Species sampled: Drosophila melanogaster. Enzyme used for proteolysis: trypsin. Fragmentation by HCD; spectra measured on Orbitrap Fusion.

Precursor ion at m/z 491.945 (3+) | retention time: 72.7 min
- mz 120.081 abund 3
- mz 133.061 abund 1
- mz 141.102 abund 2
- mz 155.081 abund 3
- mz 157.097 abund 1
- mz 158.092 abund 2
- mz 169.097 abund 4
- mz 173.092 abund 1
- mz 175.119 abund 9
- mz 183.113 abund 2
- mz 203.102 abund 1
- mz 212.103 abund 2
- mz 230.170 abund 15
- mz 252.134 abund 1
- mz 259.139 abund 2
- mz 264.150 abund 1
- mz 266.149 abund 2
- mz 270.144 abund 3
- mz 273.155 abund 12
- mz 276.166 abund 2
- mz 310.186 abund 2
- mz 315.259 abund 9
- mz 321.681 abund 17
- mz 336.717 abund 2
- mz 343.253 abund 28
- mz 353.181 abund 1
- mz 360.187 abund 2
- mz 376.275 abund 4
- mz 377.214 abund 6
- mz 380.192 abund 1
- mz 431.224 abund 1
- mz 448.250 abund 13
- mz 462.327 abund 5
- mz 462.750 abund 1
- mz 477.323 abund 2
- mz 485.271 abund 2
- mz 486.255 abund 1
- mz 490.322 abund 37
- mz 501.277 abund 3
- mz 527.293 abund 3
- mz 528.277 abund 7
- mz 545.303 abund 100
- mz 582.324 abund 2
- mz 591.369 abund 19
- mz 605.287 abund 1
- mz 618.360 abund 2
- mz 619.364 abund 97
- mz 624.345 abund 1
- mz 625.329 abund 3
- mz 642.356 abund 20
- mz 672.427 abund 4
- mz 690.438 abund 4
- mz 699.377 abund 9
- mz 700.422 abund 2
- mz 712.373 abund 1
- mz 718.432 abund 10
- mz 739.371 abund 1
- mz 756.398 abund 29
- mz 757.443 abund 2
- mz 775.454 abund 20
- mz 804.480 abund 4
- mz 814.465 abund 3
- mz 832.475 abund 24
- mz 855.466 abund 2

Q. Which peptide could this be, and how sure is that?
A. (+229.16)-LFEVGGPPATTR
P(correct): 0.99
Not ruled out: none found

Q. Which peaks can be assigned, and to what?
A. 545.30 (y5+), 619.36 (b3+), 490.32 (b2+), 756.40 (y8+), 343.25 (b1+), 832.48 (b6+), 642.36 (y6+), 775.45 (b5+), 591.37 (a3+), 321.68 (y6++), 230.17 (cleaved tag), 448.25 (y4+), 273.16 (y5++), 718.43 (b4+), 175.12 (y1+), 699.38 (y7+), 315.26 (a1+), 528.28 (y5-NH3+), 377.21 (y3+), 462.33 (a2+), 804.48 (a6+), 690.44 (a4+), 169.10 (internal-PA), 120.08 (immonium F), 625.33 (y6-NH3+), 527.29 (y5-H2O+), 155.08 (internal-GP), 270.14 (internal-PAT), 814.47 (b6-H2O+), 360.19 (y3-NH3+), 259.14 (y2-NH3+), 276.17 (y2+), 158.09 (y1-NH3+), 141.10 (internal-PA-CO), 700.42 (b4-H2O+), 855.47 (y9+), 757.44 (b5-H2O+), 266.15 (internal-PPA), 212.10 (internal-GGP), 252.13 (internal-GPP), 157.10 (internal-VG), 624.35 (y6-H2O+), 203.10 (internal-TT), 739.37 (y8-NH3+), 173.09 (internal-AT), 431.22 (y4-NH3+), 264.15 (y5-H2O++)

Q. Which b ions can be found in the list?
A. b1, b2, b3, b4, b5 and b6.

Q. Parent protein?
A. Serine/threonine-protein phosphatase 2B catalytic subunit 1 (CanA1, P48456), residues 141 to 152.

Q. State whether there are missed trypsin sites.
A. No site was missed.